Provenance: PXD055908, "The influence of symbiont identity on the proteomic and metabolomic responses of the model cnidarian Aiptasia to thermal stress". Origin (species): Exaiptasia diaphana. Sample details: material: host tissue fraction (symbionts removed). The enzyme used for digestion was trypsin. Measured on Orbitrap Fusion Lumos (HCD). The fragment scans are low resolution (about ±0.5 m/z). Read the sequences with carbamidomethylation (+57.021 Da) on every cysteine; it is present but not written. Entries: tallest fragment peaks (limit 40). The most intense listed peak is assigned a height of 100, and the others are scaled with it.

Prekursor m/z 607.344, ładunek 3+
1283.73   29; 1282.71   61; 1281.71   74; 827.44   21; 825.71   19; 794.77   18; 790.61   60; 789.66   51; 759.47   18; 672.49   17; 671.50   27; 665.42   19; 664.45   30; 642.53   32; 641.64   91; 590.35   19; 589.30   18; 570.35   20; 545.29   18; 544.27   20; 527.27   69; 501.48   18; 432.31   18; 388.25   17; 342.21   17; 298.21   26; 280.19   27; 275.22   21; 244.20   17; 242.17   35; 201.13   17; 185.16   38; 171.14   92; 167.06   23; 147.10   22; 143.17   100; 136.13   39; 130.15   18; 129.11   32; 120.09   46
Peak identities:
ion	m/z
y_1 +K	147.10
y_2 +K	275.22
y_3 +I	388.25
y_4 +L	501.48
y_5 +Y	664.45
y_6 +Y	827.44
y_10	1281.71
y_10++	641.64
y_13++ +PSL	789.66
y_13+++	527.27
y_14++ +A	825.71
b_2 +GL	171.14
b_3 +A	242.17
y_1-H2O	129.11
a_2	143.17
immonium Y	136.13
y_10 M+1	1282.71
Top hit: GLAPSLPEDLYYLIKK
Est. probability: 99%
Molecular formula: C87H138N18O24; Monoisotopic mass: 1819.0131 Da; Share of listed intensity explained: 58%; Cleavages seen: 9 of 15; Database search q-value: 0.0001; Neutral mass: 1819.010 Da; Order not fixed by the main ion series: G1-L2, P4-L6, P7-L10